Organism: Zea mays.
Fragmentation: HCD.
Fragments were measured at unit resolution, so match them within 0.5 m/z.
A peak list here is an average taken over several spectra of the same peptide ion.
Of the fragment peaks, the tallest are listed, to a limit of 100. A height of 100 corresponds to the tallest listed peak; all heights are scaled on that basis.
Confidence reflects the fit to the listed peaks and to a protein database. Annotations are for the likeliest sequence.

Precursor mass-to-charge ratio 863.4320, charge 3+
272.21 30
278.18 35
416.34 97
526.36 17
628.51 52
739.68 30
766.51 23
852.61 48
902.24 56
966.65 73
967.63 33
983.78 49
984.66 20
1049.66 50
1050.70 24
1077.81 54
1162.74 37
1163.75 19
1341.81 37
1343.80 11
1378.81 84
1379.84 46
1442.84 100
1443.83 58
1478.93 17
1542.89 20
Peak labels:
416.34 → y4
628.51 → y6 +LV
852.61 → y8 +SH
966.65 → y9 +N
1341.81 → y12 +DLM[Oxidation]
1442.84 → y13 +T
902.24 → y16++ +NFV
983.78 → y17++ +Y
1077.81 → y19++ +ST
967.63 → y9 13C
1443.83 → y13 13C
Best match: YSIASTYNFVTDLM[Oxidation]NSHLVAGLR
Estimated confidence: 0.90
PTMs: oxidation on M14
Intensity explained: 59%
Residues whose order the peaks leave open: Y1-A4, S5-T6, N8-V10, D12-M14, S16-H17, L18-V19, A20-R23